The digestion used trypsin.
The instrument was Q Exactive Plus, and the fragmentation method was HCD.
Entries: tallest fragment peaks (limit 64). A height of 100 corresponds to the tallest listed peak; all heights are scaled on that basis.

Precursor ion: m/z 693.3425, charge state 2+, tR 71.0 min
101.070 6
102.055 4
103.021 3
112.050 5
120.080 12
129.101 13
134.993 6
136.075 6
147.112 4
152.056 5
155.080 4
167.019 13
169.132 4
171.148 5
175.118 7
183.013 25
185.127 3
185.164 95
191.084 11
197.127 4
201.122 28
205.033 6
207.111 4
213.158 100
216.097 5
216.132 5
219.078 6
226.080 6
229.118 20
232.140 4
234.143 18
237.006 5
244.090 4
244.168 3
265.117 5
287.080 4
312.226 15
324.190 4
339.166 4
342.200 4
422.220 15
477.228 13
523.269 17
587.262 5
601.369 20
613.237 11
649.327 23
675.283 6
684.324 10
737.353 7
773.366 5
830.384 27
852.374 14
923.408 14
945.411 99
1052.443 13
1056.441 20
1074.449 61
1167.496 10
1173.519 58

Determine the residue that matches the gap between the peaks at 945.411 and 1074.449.
Gap 129.038: glutamate (E), residue mass 129.043.

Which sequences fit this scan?
LVVEN(+0.98)GSYTSTSK, 0.99

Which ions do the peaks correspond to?
102.055,Imm-E
129.101,y1-H2O
136.075,Imm-Y
147.112,y1
185.164,a2
201.122,internal VE-CO
213.158,b2
216.132,y2-H2O
229.118,internal VE
234.143,y2
265.117,internal YT
312.226,b3
422.220,y4
523.269,y5
587.262,y11 2+
773.366,y7
830.384,y8
945.411,y9
1056.441,y10-H2O
1074.449,y10
1173.519,y11

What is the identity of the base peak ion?
The peak at m/z 213.158 comes from b2, that is, the first 2 residues (LV), charge 1+.

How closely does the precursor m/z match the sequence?
The mass error is -1.3 ppm, as the calculated m/z is 693.3434.

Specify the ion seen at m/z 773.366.
That's y7 at m/z 773.366, in other words the last 7 residues (SYTSTSK), charge 1+.

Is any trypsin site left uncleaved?
No, none.